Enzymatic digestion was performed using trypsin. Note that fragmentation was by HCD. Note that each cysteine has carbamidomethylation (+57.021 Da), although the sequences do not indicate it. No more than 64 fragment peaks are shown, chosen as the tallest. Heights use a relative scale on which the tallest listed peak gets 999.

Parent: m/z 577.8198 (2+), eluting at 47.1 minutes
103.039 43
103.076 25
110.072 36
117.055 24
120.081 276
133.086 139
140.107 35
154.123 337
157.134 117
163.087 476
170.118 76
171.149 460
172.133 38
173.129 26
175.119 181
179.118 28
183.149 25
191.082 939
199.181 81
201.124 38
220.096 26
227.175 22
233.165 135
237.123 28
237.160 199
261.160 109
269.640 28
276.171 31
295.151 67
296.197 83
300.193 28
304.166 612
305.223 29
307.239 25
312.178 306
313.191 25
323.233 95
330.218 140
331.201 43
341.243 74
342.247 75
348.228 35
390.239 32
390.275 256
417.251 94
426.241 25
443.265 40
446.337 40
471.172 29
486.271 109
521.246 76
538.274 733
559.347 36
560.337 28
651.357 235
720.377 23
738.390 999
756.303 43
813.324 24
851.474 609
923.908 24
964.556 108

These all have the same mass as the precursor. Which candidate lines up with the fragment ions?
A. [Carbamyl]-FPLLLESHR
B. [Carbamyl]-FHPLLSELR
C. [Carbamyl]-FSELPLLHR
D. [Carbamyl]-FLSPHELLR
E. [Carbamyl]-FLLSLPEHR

Best fit: E

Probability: 0.90
Peak annotations: y1 at 175.119 | y2 at 312.178 | y4 at 538.274 | y4²⁺ at 269.640 | y5 at 651.357 | y6 at 738.390 | y7 at 851.474 | y7²⁺ at 426.241 | y8 at 964.556 | b1 at 191.082 | b2 at 304.166 | b3 at 417.251 | y2-NH3 at 295.151 | y4-NH3 at 521.246 | y6-H2O at 720.377 | b4-H2O at 486.271 | a1 at 163.087 | a2 at 276.171 | internal LS-CO at 173.129 | internal LL-CO at 199.181 | internal LS at 201.124 | internal LL at 227.175 | imm(H) at 110.072 | imm(F) at 120.081